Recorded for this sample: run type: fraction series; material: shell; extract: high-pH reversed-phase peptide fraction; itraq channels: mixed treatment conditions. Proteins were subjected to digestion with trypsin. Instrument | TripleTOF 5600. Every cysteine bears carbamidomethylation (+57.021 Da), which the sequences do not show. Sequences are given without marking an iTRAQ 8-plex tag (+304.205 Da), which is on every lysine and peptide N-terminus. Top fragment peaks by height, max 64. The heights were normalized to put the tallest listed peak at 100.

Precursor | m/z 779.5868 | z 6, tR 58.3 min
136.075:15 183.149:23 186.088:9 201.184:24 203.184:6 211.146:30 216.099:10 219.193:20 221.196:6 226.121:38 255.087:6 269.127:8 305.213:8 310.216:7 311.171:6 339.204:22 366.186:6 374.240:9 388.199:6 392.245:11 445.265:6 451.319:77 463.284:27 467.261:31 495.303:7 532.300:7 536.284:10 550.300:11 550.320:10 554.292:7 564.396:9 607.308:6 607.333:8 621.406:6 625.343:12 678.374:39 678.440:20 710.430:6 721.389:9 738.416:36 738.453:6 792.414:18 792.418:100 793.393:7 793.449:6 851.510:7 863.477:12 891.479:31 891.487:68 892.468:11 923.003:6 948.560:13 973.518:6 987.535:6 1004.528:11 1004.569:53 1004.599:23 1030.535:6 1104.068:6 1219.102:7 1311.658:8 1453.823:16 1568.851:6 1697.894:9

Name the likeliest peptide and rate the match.
- SASQNVIPQLQSALPLVGQTEFNTFEDVRDLYEGGIK [firm]

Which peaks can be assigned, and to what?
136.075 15 imm(Y)
183.149 23 internal-IP-28
186.088 9 internal-GQ
201.184 24 none
203.184 6 none
211.146 30 internal-IP
216.099 10 internal-SQ
219.193 20 none
221.196 6 none
226.121 38 internal-PQ
255.087 6 none
269.127 8 none
305.213 8 cleaved tag
310.216 7 none
311.171 6 none
339.204 22 internal-IPQ
366.186 6 none
374.240 9 none
388.199 6 none
392.245 11 b(1)
445.265 6 b(2)-18
451.319 77 y(1)
463.284 27 b(2)
467.261 31 internal-PQLQ
495.303 7 none
532.300 7 b(3)-18
536.284 10 none
550.300 11 none
550.320 10 b(3)
554.292 7 internal-PQLQS
564.396 9 y(2)
607.308 6 none
607.333 8 none
621.406 6 none
625.343 12 none
678.374 39 b(4)
678.440 20 y(4)
710.430 6 none
721.389 9 none
738.416 36 none
738.453 6 none
792.414 18 b(5)
792.418 100 none
793.393 7 none
793.449 6 none
851.510 7 none
863.477 12 none
891.479 31 none
891.487 68 b(6)
892.468 11 none
923.003 6 y(13)(2+)
948.560 13 none
973.518 6 y(14)(2+)
987.535 6 b(7)-17
1004.528 11 none
1004.569 53 b(7)
1004.599 23 none
1030.535 6 y(15)(2+)
1104.068 6 y(16)(2+)
1219.102 7 y(18)(2+)
1311.658 8 y(20)(2+)
1453.823 16 y(10)
1568.851 6 y(11)
1697.894 9 y(12)

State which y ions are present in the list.
y1, y2, y4, y10, y11, y12, y13, y14, y15, y16, y18 and y20.

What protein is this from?
Lipoxygenase (Ahy_B09g095845, A0A444XH89), residues 289 to 325.